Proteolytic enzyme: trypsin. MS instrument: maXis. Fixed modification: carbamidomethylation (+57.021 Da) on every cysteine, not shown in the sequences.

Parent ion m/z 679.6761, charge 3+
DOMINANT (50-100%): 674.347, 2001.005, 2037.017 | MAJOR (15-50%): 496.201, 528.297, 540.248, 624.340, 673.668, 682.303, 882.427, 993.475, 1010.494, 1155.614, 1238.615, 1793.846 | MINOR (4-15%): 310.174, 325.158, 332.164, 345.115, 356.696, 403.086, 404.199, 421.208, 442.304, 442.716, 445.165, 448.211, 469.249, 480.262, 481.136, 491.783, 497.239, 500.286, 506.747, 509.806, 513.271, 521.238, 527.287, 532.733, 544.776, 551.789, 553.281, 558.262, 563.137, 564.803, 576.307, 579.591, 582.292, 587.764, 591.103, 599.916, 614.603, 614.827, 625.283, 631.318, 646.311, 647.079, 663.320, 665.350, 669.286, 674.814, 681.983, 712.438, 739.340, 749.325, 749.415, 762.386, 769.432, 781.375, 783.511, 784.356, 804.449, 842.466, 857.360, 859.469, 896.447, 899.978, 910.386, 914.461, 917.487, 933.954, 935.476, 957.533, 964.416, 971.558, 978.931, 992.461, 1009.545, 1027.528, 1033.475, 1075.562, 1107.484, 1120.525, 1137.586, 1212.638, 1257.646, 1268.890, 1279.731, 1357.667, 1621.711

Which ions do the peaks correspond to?
mz,ion
310.174,y_2
682.303,y_5
781.375,y_6
882.427,y_7
1010.494,y_8
445.165,b_4
558.262,b_5
914.461,b_8
1027.528,b_9
1155.614,b_10
421.208,y_3-NH3
992.461,y_8-H2O
497.239,y_8-NH3^2
553.281,y_9-H2O^2
540.248,b_5-H2O
784.356,b_7-NH3
896.447,b_8-H2O
1009.545,b_9-H2O
1137.586,b_10-H2O
1238.615,b_11-H2O
673.668,prec-H2O^3
2037.017,prec

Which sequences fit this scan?
QDNSIKDLLQTVEDQYK
Confidence in the match: 0.99
Other contenders: none

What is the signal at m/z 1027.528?
At m/z 1027.528 the ion is b_9, which denotes the first 9 residues (QDNSIKDLL), charge 1+.